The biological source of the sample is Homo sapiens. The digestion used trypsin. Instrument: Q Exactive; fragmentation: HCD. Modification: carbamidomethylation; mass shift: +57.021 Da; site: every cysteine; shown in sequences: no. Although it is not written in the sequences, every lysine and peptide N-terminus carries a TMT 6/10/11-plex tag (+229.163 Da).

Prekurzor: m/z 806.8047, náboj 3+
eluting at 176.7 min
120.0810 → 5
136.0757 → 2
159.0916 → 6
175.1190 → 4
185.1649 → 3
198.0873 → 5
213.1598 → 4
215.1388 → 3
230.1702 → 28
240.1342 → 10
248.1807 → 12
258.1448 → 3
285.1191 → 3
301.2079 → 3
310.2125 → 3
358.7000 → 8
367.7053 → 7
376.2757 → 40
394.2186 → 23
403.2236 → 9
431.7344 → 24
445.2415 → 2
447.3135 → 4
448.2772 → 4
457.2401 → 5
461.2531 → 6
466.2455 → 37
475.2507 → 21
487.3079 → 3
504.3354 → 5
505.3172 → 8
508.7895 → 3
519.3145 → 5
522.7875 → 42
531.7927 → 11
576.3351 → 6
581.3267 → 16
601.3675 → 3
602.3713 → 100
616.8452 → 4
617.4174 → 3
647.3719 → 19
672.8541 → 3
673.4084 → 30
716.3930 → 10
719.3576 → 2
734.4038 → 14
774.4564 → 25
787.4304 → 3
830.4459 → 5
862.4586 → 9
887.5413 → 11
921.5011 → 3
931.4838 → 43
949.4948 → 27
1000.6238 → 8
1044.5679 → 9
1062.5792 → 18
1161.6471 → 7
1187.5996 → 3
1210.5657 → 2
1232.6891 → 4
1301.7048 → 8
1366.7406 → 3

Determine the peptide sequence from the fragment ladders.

With a charge of 3+, the precursor at m/z 806.8047 amounts to 2417.392 Da as a neutral molecule.

Series: y; read from: C-terminus; start: water plus a proton (19.018):
y1 376.2757: +357.2579 = K(+229.16)
y2 505.3172: +129.0415 = E
y3 602.3713: +97.0541 = P
y4 673.4084: +71.0371 = A
y5 774.4564: +101.0480 = T
y6 887.5413: +113.0849 = L/I
y7 1000.6238: +113.0825 = L/I
Subtracting the last y ion from MH+: 1417.78 = a stretch that the mass alone does not identify

With a proton (1.007) as the starting point, the b ladder from the N-terminus reads:
b1 301.2079: +300.2006 = A with the terminal +229.16
b2 448.2772: +147.0693 = F
b3 519.3145: +71.0373 = A
b4 576.3351: +57.0206 = G
b5 647.3719: +71.0368 = A
b6 734.4038: +87.0319 = S
b ion 862.4586: +128.0548 = a gap consistent with Q, or A + G
b ion 949.4948: +87.0362 = S
b ion 1062.5792: +113.0844 = L/I
b ion 1161.6471: +99.0679 = V
b ion 1232.6891: +71.0420 = A

Given the precursor mass, the b ion at 1232.6891 and the y ion at 1000.6238 break bonds that are 186.09 apart: a gap consistent with W, or S + V

These singly charged ions give only part of the sequence: AFAGAS{128.0548}SLVA{186.09}LLTAPEK. L is written for L/I.

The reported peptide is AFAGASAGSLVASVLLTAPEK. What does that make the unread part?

AG weighs 128.059, for the gap of 128.0548.
SV weighs 186.100, for the gap of 186.09.
The peptide's calculated mass is 2417.394 Da.

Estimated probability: 99%
Labelled peaks: y1 +K = 376.2757; y2 +E = 505.3172; y3 +P = 602.3713; y4 +A = 673.4084; y5 +T = 774.4564; y6 +L = 887.5413; y7 +L = 1000.6238; b1 +A = 301.2079; b2 +F = 448.2772; b3 +A = 519.3145; b4 +G = 576.3351; b5 +A = 647.3719; b6 +S = 734.4038; b8 +AG = 862.4586; b9 +S = 949.4948; b10 +L = 1062.5792; b11 +V = 1161.6471; b12 +A = 1232.6891; y2-H2O = 487.3079; b6-H2O = 716.3930; b7-H2O = 787.4304; b9-H2O = 931.4838; b10-H2O = 1044.5679; b13-H2O = 1301.7048; a9 = 921.5011; int LV-CO = 185.1649; int LV = 213.1598; int LT = 215.1388; int GSL-H2O = 240.1342; int GSL = 258.1448; Imm-F = 120.0810; tag ion = 230.1702